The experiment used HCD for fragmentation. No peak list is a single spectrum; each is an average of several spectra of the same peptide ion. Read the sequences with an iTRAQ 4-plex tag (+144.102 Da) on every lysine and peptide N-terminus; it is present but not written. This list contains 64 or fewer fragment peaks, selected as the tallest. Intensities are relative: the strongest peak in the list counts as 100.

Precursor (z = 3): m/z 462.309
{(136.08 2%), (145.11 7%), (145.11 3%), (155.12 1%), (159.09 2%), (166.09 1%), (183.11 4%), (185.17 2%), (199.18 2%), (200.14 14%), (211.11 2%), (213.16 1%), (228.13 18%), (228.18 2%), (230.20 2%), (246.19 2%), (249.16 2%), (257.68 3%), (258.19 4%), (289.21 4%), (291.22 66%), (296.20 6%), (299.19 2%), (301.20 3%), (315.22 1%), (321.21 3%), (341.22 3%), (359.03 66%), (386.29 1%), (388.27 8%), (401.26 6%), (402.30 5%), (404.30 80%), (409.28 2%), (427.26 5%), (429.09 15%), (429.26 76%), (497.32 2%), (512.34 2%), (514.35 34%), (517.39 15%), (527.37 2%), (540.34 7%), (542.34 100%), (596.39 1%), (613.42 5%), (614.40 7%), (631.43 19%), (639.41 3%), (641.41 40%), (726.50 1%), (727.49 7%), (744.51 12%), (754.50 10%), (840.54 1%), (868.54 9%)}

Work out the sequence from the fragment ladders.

Since the precursor at m/z 462.309 has charge 3+, its neutral mass is 1383.905 Da.

The y series goes from the C-terminus, and its starting value is water plus a proton (19.018):
y1 291.22: +272.20 = K(+144.10)
y2 404.30: +113.08 = L/I
y3 517.39: +113.09 = L/I
y4 631.43: +114.04 = N
y5 744.51: +113.08 = L/I
Subtracting the last y ion from MH+: 640.40 = a gap of unknown composition

b series from the N-terminal end, starting value H+ (1.007):
b1 258.19: +257.18 = L/I with the terminal +144.10
b2 315.22: +57.03 = G
b3 429.26: +114.04 = N
b4 542.34: +113.08 = L/I
b5 641.41: +99.07 = V
b6 754.50: +113.09 = L/I
b7 868.54: +114.04 = N
Remainder from the last b ion to MH+ minus water: 498.36 = a gap of unknown composition

The peptide IGNIVLNILK is the match, with a theoretical mass of 1383.906 Da. The ladders do not distinguish L from I.

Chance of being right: 99%
Annotation: 291.22 is y_1, 404.30 is y_2, 517.39 is y_3, 631.43 is y_4, 744.51 is y_5, 258.19 is b_1, 315.22 is b_2, 429.26 is b_3, 542.34 is b_4, 641.41 is b_5, 754.50 is b_6, 868.54 is b_7, 386.29 is y_2-H2O, 613.42 is y_4-H2O, 614.40 is y_4-NH3, 727.49 is y_5-NH3, 230.20 is a_1, 401.26 is a_3, 514.35 is a_4, 726.50 is a_6, 840.54 is a_7, 185.17 is IV-CO internal, 200.14 is NI-CO internal, 213.16 is IV internal, 228.13 is NI internal, 341.22 is LNI internal, 145.11 is cleaved tag